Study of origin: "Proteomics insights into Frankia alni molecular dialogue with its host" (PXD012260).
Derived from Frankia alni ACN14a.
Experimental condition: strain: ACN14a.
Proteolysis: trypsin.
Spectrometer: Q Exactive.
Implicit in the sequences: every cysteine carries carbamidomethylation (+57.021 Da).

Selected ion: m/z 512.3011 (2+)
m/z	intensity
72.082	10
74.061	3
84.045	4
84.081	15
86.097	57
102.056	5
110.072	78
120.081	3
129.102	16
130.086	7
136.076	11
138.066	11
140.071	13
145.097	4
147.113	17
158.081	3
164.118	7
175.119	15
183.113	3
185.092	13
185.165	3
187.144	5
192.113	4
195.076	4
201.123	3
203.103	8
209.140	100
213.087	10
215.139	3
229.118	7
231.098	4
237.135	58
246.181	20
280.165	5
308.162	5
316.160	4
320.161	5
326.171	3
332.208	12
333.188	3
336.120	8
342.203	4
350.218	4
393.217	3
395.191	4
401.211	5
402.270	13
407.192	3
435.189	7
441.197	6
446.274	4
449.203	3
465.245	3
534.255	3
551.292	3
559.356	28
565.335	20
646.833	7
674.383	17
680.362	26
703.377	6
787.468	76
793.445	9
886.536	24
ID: HVIDLIASR
P(correct): 0.99
Next best: none close
Monoisotopic mass: 1022.5873 Da
Explained intensity: 60%
Bond coverage: 7 of 8
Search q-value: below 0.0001
Protein match: NDP-hexose 3-C-methyltransferase protein (FRAAL6253, Q0RCE9)
Residues: 117-125
Neutral mass: 1022.588 Da
Order taken from the database: A7-S8
Peak annotations: {"72.082": "immonium V", "86.097": "immonium L/I", "110.072": "immonium H", "175.119": "y1", "201.123": "ID-CO internal", "209.140": "a2", "229.118": "ID internal", "237.135": "b2", "316.160": "y3-NH3", "332.208": "b3-H2O", "333.188": "y3", "342.203": "IDL internal", "350.218": "b3", "446.274": "y4", "465.245": "b4", "559.356": "y5", "674.383": "y6", "787.468": "y7", "886.536": "y8"}
Probable co-eluting peptide: ETLDYGVVK, charge 2, m/z 512.27; its peaks: y1 147.113, b2 231.098, y2 246.181, y4 402.270, y5 565.335, y6 680.362, y7 793.445